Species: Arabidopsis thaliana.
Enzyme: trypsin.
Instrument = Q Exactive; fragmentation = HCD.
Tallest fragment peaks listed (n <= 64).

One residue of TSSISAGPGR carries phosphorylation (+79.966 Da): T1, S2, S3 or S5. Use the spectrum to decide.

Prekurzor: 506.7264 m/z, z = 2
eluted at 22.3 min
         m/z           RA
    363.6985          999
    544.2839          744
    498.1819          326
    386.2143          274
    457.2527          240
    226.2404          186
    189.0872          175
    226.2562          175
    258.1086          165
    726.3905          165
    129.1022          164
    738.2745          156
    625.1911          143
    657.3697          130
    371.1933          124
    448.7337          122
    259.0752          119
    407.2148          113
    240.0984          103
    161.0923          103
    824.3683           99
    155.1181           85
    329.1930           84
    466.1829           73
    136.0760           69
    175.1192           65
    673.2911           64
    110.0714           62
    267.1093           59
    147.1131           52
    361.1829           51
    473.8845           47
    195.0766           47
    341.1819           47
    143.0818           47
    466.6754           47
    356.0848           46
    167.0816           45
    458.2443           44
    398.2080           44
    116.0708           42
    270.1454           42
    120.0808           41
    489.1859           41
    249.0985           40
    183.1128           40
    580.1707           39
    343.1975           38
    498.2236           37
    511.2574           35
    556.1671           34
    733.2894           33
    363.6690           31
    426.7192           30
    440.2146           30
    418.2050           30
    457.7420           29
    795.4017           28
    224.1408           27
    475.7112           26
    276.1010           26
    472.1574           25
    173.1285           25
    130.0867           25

b2 at 189.0872 and y8 at 824.3683 will fit S3 but will not fit S2. ion(s): b2 at 189.0872 and y8 at 824.3683 | fits: S3 | does not fit: T1. Checked against b3 at 356.0848, y6 at 544.2839 and y7 at 657.3697: S3 fits, no fit for S5. The modification is located at S3, i.e. TSS[Phospho]ISAGPGR.

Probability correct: 0.99
Ion assignments: 161.0923 = a2; 175.1192 = y1; 189.0872 = b2; 258.1086 = b3-H3PO4; 329.1930 = y3; 356.0848 = b3; 363.6985 = y8-H3PO4^2; 371.1933 = b4-H3PO4; 386.2143 = y4; 407.2148 = y9-H3PO4^2; 457.2527 = y5; 457.7420 = prec-H3PO4^2; 544.2839 = y6; 657.3697 = y7; 726.3905 = y8-H3PO4; 824.3683 = y8